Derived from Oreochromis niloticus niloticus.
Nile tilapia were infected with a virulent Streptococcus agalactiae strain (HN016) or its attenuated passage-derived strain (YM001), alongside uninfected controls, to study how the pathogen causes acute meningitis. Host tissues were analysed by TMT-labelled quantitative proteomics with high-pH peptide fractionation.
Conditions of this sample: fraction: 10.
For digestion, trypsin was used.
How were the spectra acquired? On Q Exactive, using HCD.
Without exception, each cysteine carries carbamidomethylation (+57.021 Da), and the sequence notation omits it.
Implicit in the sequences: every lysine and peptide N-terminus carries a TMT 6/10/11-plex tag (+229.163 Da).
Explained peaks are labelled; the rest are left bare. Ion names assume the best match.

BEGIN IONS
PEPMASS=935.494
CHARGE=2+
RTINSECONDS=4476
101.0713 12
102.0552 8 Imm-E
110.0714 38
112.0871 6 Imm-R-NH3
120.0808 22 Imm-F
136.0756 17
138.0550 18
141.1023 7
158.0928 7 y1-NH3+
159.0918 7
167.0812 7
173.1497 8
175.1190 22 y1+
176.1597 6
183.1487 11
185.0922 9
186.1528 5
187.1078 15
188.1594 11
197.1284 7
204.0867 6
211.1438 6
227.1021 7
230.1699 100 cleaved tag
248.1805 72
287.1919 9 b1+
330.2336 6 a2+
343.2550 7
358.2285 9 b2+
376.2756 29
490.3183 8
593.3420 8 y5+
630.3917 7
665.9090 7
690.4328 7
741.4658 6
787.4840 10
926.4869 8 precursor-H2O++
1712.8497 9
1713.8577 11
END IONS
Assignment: GAGTTESTLTEIFASR
Posterior probability: 90%
Modified residues: only the fixed ones
Elemental formula: C77[13C]4H133N20[15N]O29
Calculated mass: 1868.9683 Da
Matched intensity: 36%
Backbone bonds with an ion: 4 of 15
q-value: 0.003
Source protein: Annexin (anxa3b, I3J7N1)
Location: 120-135
Precursor neutral mass: 1868.973 Da